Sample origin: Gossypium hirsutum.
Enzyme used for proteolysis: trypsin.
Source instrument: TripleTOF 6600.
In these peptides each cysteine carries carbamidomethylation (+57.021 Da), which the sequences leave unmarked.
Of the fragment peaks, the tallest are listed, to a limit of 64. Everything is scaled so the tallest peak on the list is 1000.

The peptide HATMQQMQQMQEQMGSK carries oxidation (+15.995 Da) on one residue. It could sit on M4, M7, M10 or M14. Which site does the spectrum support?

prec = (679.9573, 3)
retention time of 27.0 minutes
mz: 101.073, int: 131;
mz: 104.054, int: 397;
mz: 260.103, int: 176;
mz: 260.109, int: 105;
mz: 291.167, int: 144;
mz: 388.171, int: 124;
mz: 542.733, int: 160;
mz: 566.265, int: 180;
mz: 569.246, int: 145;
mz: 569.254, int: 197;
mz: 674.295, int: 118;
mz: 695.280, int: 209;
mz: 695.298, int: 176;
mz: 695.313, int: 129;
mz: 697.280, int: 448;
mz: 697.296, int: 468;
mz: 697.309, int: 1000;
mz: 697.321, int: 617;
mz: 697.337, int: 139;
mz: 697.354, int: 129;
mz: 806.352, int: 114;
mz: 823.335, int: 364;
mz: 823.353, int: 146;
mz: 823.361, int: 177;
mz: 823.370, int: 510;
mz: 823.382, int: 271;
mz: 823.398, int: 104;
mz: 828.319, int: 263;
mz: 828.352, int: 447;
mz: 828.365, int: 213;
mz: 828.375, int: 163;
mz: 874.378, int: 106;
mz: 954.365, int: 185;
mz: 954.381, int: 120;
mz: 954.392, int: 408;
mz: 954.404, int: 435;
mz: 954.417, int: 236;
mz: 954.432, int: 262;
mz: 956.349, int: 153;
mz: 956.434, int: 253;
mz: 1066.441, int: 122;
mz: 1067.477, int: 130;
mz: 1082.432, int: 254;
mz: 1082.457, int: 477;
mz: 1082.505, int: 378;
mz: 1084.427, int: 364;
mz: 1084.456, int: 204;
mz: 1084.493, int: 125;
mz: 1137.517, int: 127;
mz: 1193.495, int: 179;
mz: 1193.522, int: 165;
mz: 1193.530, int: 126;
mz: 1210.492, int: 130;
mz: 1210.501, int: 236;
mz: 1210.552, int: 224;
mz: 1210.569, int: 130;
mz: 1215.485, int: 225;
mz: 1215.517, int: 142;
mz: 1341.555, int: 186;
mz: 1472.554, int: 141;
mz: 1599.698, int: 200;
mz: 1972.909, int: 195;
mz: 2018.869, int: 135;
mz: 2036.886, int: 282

The answer is M14, corresponding to HATMQQMQQMQEQM[Oxidation]GSK. On the basis of y5 at 566.265, y6 at 695.298 and y7 at 823.361, the site that fits is M14, not M10. Placement on M14 fits b7 at 828.352, y8 at 954.404 and y10 at 1210.501; placement on M7 does not. The signal assigned to b6 at 697.309, b7 at 828.352 and y8 at 954.404 is compatible with M14 and not with M4.

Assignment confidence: firm
Annotated peaks: 697.309: b6 | 1082.457: y9 | 828.352: b7 | 954.404: y8 | 104.054: immonium M | 1210.501: y10 | 1084.456: b9 | 569.254: b5 | 1341.555: y11 | 566.265: y5 | 1193.495: y10-NH3 | 823.361: y7 | 695.298: y6 | 542.733: b9++ | 291.167: y3 | 1215.517: b10 | 1066.441: b9-H2O | 674.295: precursor-NH3+++